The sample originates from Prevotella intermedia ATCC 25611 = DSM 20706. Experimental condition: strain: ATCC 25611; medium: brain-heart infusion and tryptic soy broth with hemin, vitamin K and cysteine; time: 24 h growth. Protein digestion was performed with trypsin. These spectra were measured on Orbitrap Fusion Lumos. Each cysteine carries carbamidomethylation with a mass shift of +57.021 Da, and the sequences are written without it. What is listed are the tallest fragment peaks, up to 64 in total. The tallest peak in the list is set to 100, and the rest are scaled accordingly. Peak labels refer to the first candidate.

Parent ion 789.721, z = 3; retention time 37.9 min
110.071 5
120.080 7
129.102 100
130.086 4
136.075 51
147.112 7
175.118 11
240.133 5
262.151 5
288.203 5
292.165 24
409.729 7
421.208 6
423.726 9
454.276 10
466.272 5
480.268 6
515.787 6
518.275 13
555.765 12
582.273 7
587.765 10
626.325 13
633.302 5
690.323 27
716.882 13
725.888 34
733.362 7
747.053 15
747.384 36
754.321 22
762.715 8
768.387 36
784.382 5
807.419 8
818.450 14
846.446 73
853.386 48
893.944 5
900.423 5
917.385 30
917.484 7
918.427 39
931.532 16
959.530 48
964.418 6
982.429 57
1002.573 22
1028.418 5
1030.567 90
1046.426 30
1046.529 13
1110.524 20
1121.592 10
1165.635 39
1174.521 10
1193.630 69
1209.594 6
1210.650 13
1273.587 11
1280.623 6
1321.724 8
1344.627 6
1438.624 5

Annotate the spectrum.
- y1 +R, 175.12
- y2 +L, 288.20
- y4 +M[Oxidation]M[Oxidation], 582.27
- y6 +GD, 754.32
- y7 +Y, 917.39
- y8 +E, 1046.43
- y9 +K, 1174.52
- y9^2+, 587.77
- b7, 747.38
- b8 +V, 846.45
- b8^2+, 423.73
- b9 +I, 959.53
- b9^2+, 480.27
- b10 +A, 1030.57
- b10^2+, 515.79
- b11 +Y, 1193.63
- b12 +K, 1321.72
- b13^2+ +E, 725.89
- b14^2+ +Y, 807.42
- y4-CH4SO, 518.28
- y5-CH4SO, 633.30
- y6-CH4SO, 690.32
- y7-CH4SO, 853.39
- y8-CH4SO, 982.43
- y8-H2O, 1028.42
- y9-CH4SO, 1110.52
- y9-CH4SO^2+, 555.77
- y10-CH4SO, 1273.59
- y11-CH4SO, 1344.63
- b3-H2O, 240.13
- b13-H2O^2+, 716.88
- a8, 818.45
- a9, 931.53
- a10, 1002.57
- a11, 1165.64
- p-CH4SO^3+, 768.39
- internal-YK, 292.17
- internal-YKE, 421.21
- immonium F, 120.08
- immonium Y, 136.08

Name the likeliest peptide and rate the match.
LSGDRFAVIAYKEYGDM[Oxidation]M[Oxidation]LR
Reliability: 99%